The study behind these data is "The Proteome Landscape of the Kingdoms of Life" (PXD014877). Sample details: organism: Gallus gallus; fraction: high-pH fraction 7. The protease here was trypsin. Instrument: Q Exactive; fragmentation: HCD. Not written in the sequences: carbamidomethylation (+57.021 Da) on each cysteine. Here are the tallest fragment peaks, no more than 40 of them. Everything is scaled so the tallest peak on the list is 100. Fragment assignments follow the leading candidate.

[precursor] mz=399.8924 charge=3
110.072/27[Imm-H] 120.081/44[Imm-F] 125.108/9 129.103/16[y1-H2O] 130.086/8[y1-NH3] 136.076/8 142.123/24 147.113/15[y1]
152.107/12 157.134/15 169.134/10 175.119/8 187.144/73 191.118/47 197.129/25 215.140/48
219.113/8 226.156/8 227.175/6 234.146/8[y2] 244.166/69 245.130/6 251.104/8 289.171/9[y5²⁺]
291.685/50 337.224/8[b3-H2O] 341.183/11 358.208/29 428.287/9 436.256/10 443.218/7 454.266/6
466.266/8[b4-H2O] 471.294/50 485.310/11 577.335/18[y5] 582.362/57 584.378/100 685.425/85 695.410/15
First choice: QLLEHPFVSK - 60%